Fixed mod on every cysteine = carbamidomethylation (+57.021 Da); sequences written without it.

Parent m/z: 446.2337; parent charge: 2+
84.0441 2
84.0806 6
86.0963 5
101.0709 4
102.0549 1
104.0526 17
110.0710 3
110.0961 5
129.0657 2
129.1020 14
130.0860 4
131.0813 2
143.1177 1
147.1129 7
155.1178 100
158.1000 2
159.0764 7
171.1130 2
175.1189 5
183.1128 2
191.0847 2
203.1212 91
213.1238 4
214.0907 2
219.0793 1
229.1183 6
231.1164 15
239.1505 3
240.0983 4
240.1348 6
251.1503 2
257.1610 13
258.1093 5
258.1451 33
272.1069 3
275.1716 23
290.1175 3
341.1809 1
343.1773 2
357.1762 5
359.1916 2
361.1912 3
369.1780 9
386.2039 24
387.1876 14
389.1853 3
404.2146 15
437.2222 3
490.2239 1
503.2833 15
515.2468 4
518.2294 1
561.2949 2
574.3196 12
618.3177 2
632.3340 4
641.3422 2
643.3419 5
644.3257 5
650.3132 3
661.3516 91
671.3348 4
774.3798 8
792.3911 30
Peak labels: 147.1129 is y1, 275.1716 is y2, 404.2146 is y3, 503.2833 is y4, 574.3196 is y5, 661.3516 is y6, 792.3911 is y7, 231.1164 is b2, 389.1853 is b4, 129.1020 is y1-H2O, 130.0860 is y1-NH3, 257.1610 is y2-H2O, 258.1451 is y2-NH3, 386.2039 is y3-H2O, 387.1876 is y3-NH3, 643.3419 is y6-H2O, 644.3257 is y6-NH3, 774.3798 is y7-H2O, 203.1212 is a2, 361.1912 is a4, 131.0813 is int SA-CO, 143.1177 is int AV-CO, 159.0764 is int SA, 171.1130 is int AV, 191.0847 is int MS-CO, 219.0793 is int MS, 229.1183 is int VE, 240.0983 is int EQ-H2O, 258.1093 is int EQ, 272.1069 is int MSA-H2O, 290.1175 is int MSA, 357.1762 is int VEQ, 84.0441 is Imm-E-H2O, 84.0806 is Imm-K-NH3, 101.0709 is Imm-Q, 102.0549 is Imm-E, 104.0526 is Imm-M
Leading candidate: VMSAVEQK (confidence 0.99)
Error: -0.3 ppm; Backbone bonds with an ion: 7 of 7; Precursor neutral mass: 890.453 Da; Stretches of unproven order: none

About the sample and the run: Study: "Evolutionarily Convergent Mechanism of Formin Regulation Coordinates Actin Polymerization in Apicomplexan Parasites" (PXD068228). The sample analysed here came from Toxoplasma gondii ME49. The sample: strain: ME49; extract: in-gel tryptic digest. The protein sample was treated with trypsin for digestion. Instrument = Orbitrap Eclipse.